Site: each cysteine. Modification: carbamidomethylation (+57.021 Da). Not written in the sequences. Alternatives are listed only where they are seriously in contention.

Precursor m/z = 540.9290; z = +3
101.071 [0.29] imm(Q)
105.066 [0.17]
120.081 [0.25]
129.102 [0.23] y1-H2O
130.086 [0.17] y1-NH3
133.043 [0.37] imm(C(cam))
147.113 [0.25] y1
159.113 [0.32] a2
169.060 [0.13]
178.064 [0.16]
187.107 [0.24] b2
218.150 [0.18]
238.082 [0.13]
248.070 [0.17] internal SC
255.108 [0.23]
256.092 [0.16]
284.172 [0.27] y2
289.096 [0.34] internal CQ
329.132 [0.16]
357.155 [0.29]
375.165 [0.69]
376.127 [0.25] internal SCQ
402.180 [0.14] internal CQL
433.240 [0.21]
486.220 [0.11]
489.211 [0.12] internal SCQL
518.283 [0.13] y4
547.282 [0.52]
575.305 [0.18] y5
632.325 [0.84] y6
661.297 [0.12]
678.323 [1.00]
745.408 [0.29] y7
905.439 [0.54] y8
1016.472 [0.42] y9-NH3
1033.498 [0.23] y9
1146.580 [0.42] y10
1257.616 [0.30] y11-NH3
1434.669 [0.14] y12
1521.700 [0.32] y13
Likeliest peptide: VSCQLQCLGGPHHK
Conf.: 99%
PTMs: only the fixed ones | Calculated mass: 1619.7661 Da | Error: -0.6 ppm | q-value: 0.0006 | Termini: one end was not made by the enzyme

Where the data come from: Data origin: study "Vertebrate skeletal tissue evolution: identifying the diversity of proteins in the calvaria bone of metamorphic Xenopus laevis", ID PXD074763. Species: Xenopus laevis. Experimental condition: material: calvaria bone (frontoparietal); time: stage NF60 (metamorphic tadpole). Peptides were generated by digestion with trypsin. Which instrument? Q Exactive HF-X. The peak lists were processed by MaxQuant, which moves fragments of known charge to their 1+ m/z.